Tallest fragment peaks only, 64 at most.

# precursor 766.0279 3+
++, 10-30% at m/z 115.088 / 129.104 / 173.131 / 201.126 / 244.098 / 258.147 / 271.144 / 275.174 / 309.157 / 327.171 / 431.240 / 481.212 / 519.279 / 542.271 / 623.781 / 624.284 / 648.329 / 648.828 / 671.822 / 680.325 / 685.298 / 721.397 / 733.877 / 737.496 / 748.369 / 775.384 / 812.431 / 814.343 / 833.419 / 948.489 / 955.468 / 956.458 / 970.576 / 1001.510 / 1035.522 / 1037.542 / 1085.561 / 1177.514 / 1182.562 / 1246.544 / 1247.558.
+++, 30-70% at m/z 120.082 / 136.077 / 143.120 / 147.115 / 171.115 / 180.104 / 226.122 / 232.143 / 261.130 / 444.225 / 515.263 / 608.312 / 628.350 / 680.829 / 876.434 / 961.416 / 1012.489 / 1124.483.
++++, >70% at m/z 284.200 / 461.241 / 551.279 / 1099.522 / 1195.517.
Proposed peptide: EVDHGFEFYAPQTM[Oxidation]IAPDGR 0.99
Elemental formula: C102H146N26O33S
Precursor error: +15.3 ppm
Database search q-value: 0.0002
Order taken from the database: E1-H4, G5-F6, P11-Q12, P17-D18, G19-R20
Fragment annotation: 232.143 [y2]; 444.225 [y4]; 515.263 [y5]; 628.350 [y6]; 775.384 [y7]; 876.434 [y8]; 551.279 [y10++]; 481.212 [b4]; 685.298 [b6]; 814.343 [b7]; 961.416 [b8]; 1124.483 [b9]; 1195.517 [b10]; 812.431 [y8-CH4SO]; 1037.542 [y10-CH4SO]; 519.279 [y10-CH4SO++]; 542.271 [y10-H2O++]; 1177.514 [b10-H2O]; 201.126 [a2]; 309.157 [int PQT-H2O]; 327.171 [int PQT]; 120.082 [immonium F]; 136.077 [immonium Y]
Likely interfering peptide: GILM[Oxidation]SGSM[Oxidation]IFGEQK [z=2] - 147.115 [y1]; 171.115 [b2]; 275.174 [y2]; 284.200 [b3]; 431.240 [b4]; 461.241 [y4]; 608.312 [y5]; 721.397 [y6]; 955.468 [y8]; 1012.489 [y9]; 1099.522 [y10]

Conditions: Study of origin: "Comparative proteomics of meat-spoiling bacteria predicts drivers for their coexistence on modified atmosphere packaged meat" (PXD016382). Experimental condition: material: bacterial cells; medium: meat simulation medium; time: exponential growth phase. For digestion, trypsin was used. Instrument used: Q Exactive HF-X. Fragmentation used: HCD.